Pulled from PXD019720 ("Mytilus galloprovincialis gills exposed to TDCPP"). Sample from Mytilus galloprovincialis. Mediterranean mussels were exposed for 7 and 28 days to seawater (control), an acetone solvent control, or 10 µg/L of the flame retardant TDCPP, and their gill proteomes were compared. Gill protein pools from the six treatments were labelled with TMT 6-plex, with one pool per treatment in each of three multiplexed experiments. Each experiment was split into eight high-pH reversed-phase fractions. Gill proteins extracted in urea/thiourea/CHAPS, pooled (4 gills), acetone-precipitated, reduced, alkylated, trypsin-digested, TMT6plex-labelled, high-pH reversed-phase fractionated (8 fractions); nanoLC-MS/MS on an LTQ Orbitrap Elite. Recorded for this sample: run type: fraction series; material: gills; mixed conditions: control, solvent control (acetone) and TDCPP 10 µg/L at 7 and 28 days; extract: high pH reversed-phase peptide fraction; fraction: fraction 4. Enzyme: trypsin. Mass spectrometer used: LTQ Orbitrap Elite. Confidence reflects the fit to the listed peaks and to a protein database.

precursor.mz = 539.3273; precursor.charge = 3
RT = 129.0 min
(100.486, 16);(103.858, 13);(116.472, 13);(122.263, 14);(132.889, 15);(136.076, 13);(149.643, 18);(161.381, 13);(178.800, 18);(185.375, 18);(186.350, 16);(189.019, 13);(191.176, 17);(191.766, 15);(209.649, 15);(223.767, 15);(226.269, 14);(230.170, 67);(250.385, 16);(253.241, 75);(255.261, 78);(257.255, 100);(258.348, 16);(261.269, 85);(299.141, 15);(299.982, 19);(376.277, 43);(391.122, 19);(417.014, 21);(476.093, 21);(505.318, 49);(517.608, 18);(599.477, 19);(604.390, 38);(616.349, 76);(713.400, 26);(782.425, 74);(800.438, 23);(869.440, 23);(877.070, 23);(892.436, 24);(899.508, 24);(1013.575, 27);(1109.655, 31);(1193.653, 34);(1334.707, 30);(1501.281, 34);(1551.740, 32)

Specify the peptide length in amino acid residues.
11 residues.

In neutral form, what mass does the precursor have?
First m/z − 1.00728, then × 3: 1614.960 Da.

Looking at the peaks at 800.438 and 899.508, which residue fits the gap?
The interval measures 99.070 and matches valine (V), residue mass 99.068.

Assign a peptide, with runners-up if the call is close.
[TMT6plex]-TVADPSVLVEK[TMT6plex] - firm, 99%

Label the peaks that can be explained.
tag ion 230.17, y1 376.28, y2 505.32, y3 604.39, b4 616.35, b5 713.40, b6-H2O 782.43, b6 800.44, b7 899.51

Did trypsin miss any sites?
The peptide contains none.

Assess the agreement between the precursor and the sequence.
+0.2 ppm, based on a calculated m/z of 539.3272.

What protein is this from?
Bifunctional purine biosynthesis protein ATIC (MGAL_10B056765, A0A8B6CPA4), residues 110 to 120.

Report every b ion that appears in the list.
b4, b5, b6 and b7.